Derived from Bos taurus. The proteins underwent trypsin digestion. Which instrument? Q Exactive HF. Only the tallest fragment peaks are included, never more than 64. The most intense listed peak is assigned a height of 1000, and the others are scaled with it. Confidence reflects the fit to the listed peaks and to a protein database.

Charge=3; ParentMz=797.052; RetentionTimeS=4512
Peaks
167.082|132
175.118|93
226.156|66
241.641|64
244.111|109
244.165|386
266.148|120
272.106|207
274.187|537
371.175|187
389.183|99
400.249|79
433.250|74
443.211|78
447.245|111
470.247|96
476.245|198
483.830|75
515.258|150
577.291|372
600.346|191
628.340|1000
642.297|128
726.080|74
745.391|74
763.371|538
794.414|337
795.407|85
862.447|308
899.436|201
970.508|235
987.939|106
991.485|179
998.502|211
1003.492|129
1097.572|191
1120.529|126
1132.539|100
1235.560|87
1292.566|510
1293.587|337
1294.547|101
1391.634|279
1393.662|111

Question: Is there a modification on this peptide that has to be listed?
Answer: Yes, record propionamide on C8.

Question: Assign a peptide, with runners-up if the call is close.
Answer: GRTEAIPC(pam)VVGDEEVWTSDVR
Estimated probability: 99%
Other contenders: -

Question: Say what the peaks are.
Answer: {"175.118": "y1", "244.111": "internal PC(pam)-CO", "272.106": "internal PC(pam)", "274.187": "y2", "371.175": "internal PC(pam)V", "476.245": "y4", "515.258": "b5", "577.291": "y5", "600.346": "a6", "628.340": "b6", "763.371": "y6", "862.447": "y7", "899.436": "b8", "970.508": "a9", "991.485": "y8", "998.502": "b9", "1097.572": "b10", "1120.529": "y9", "1235.560": "y10", "1292.566": "y11", "1391.634": "y12"}

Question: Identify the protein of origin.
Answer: Delta-1-pyrroline-5-carboxylate dehydrogenase, mitochondrial (ALDH4A1, A7YWE4), residues 59 to 79.